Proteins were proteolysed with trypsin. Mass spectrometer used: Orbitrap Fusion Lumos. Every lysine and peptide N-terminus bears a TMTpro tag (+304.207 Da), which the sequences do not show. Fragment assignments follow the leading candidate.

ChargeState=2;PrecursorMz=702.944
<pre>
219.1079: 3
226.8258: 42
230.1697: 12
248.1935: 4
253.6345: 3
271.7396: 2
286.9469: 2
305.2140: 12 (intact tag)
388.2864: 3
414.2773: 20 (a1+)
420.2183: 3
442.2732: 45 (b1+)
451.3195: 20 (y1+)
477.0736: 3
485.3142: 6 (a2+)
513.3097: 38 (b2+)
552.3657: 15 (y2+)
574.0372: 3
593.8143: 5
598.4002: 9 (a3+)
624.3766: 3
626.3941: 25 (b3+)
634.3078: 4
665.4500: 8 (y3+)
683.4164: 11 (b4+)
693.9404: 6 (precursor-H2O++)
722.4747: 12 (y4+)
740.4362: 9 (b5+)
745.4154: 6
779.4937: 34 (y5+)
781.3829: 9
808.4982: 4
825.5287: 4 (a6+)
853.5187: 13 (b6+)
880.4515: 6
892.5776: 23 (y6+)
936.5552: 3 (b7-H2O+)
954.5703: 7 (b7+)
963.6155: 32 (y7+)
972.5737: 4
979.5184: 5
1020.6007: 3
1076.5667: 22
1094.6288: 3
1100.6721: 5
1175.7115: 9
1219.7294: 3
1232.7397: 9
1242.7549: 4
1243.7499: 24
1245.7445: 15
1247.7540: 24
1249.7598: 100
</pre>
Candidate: HALGGLTK (0.99)
Mods: only the fixed ones
Elemental formula: C51[13C]14H111N13[15N]4O16
Share of listed intensity explained: 50%
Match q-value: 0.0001
Precursor neutral mass: 1403.873 Da
Order not shown by the fragments: none